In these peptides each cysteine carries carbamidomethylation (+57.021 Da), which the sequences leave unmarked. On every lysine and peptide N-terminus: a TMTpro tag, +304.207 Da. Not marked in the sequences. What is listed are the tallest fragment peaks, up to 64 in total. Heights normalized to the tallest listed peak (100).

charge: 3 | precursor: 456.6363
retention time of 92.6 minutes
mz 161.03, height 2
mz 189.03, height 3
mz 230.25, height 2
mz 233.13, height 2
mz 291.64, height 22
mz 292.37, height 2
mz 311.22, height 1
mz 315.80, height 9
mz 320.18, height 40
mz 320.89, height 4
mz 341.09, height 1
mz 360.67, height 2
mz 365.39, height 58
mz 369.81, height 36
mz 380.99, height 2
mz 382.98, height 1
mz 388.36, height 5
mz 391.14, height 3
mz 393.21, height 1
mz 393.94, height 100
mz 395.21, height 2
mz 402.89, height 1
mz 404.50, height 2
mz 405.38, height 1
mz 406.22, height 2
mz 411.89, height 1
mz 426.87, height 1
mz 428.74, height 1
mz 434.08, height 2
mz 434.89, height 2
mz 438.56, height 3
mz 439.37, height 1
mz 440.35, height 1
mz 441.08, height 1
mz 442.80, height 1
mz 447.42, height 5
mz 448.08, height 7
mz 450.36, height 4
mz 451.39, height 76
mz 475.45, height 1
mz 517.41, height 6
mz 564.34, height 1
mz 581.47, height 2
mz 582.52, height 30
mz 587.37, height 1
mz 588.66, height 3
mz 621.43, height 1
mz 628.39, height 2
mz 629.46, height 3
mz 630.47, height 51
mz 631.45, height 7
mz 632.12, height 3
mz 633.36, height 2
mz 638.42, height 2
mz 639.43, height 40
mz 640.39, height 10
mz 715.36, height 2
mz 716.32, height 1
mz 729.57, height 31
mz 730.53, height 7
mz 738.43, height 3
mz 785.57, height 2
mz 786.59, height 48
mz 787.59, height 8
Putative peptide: VLIVGMK
How sure: 99%
Theoretical neutral mass: 1366.8867 Da
Bonds covered: 5 of 6
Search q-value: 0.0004
Taxon: Mus musculus
Residues the ladder does not order: V1-L2
Fragment annotation:
b5++: 393.94
y1+: 451.39
b4++: 365.39
b3+: 630.47
b5+: 786.59
y3++: 320.18
y3+: 639.43
y4++: 369.81
b4+: 729.57
y2+: 582.52
y2++: 291.64
y3+ iso1: 640.39
b3++: 315.80
b5+ iso1: 787.59
b3+ iso1: 631.45
b4+ iso1: 730.53
b2+: 517.41
y4+: 738.43

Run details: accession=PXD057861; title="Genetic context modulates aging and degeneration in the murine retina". The sample derives from Mus musculus. Conditions of this sample: material: retina; mixed conditions: nine mouse strains at 4, 12 and 18 months, both sexes, plus pooled carrier channel. The protein sample was treated with trypsin for digestion. MS2 spectra: CID, acquired on Orbitrap Eclipse. MS2 resolution: low (0.5 m/z tolerance).